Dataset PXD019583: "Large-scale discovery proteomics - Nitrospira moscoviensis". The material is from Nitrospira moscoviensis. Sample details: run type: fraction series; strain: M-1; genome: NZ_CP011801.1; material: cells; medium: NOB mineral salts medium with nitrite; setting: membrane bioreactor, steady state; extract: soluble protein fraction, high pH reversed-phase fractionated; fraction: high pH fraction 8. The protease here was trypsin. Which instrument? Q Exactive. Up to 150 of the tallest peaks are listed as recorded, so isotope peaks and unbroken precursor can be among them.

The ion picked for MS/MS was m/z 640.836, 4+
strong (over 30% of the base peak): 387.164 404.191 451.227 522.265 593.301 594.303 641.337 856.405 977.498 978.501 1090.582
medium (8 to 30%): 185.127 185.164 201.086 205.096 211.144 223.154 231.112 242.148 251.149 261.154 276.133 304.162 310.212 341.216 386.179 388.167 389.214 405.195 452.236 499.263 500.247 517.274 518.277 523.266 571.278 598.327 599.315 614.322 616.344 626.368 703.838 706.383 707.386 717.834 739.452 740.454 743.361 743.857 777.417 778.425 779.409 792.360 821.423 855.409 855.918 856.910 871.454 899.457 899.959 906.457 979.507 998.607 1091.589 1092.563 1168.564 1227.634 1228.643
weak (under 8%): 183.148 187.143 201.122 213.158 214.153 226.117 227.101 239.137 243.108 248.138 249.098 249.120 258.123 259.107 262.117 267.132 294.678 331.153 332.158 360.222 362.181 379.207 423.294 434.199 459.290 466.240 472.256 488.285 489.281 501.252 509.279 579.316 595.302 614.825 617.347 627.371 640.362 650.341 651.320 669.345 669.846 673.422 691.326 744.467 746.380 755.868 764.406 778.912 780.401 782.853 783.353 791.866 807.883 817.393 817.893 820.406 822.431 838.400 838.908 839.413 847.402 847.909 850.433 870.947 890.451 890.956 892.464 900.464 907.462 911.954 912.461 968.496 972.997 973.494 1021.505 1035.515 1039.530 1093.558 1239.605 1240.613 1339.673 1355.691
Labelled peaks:
- y2 +ER, 304.162
- y3 +F, 451.227
- y3²⁺, 226.117
- y4 +A, 522.265
- y5 +A, 593.301
- y6 +I, 706.383
- y7 +A, 777.417
- y7²⁺, 389.214
- y8 +E, 906.457
- y9 +A, 977.498
- y10 +I, 1090.582
- y11 +H, 1227.634
- y11²⁺, 614.322
- y12 +Q, 1355.691
- y17²⁺, 870.947
- y18²⁺ +G, 899.457
- y19²⁺ +F, 972.997
- b2 +QF, 276.133
- b3 +Q, 404.191
- b4 +L, 517.274
- b5 +V, 616.344
- b17²⁺, 892.464
- y3-NH3, 434.199
- y12-H2O²⁺, 669.345
- y18-H2O²⁺, 890.451
- b2-H2O, 258.123
- b2-NH3, 259.107
- b3-H2O, 386.179
- b3-NH3, 387.164
- b4-H2O, 499.263
- b4-NH3, 500.247
- b5-H2O, 598.327
- b5-NH3, 599.315
- b6-NH3, 746.380
- a2, 248.138
- a4, 489.281
- internal IA, 185.127
- internal LV-CO, 185.164
- internal AE, 201.086
- internal SL, 201.122
- internal FG, 205.096
- internal LV, 213.158
- internal QL-CO, 214.153
- internal HI-CO, 223.154
- internal QL, 242.148
- internal GGGA, 243.108
- internal HI, 251.149
- internal FGG, 262.117
- internal QLV, 341.216
- internal LQH, 379.207
- internal SLQH, 466.240
- internal FQLV, 488.285
- b3-NH3+i, 388.167
- b3+i, 405.195
- b4-NH3+i, 501.252
- b4+i, 518.277
- y4+i, 523.266
- y5+i, 594.303
- y5+2i, 595.302
- y11²⁺+i, 614.825
- b5+i, 617.347
- y12-H2O²⁺+i, 669.846
- y6+i, 707.386
- y7+i, 778.425
- y17²⁺+i, 871.454
- y18-H2O²⁺+i, 890.956
- y18²⁺+i, 899.959
- y18²⁺+2i, 900.464
- y8+i, 907.462
- y19²⁺+i, 973.494
- y9+i, 978.501
- y9+2i, 979.507
- y10+i, 1091.589
- y11+i, 1228.643
Interpretation: QFQLVFGGGASLQHIAEAIAAFER, 99%
PTMs: none | Monoisotopic mass: 2559.3234 Da | Intensity explained: 64% | Cleavages seen: 17 of 23 | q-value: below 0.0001 | Protein match: Methylamine utilization protein MauG (ccA1, A0A0K2G8U7) | Residues: 149-172 | Organism: Nitrospira moscoviensis | Observed mass: 2559.315 Da | Residues the ladder does not order: Q1-F2, G8-L12, E23-R24